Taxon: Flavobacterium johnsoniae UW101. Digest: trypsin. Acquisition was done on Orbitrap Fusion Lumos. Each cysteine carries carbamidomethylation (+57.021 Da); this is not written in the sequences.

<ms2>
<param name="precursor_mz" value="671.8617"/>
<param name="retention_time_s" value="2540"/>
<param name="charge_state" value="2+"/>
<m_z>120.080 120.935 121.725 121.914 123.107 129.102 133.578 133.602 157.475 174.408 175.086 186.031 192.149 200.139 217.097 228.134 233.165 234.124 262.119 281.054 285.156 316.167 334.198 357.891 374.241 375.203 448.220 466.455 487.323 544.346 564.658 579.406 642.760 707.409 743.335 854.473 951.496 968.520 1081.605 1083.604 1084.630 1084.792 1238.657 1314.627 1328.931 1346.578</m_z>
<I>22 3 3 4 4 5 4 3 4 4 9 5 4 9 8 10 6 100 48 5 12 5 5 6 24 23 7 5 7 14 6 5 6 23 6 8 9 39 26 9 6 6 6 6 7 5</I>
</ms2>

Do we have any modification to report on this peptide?
No.

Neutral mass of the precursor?
By the relation M = (m/z − 1.00728) × 2, M is 1341.709 Da.

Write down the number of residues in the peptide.
It contains 11 residues.

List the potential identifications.
- NFINFYGINIK | 0.99

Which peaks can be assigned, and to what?
imm. F: 120.08
y1-H2O+: 129.10
int. IN-CO: 200.14
int. IN: 228.13
a2+: 234.12
b2+: 262.12
int. GIN: 285.16
y3+: 374.24
b3+: 375.20
int. YGIN: 448.22
y4+: 487.32
y5+: 544.35
y6+: 707.41
y7+: 854.47
y8-NH3+: 951.50
y8+: 968.52
y9+: 1081.61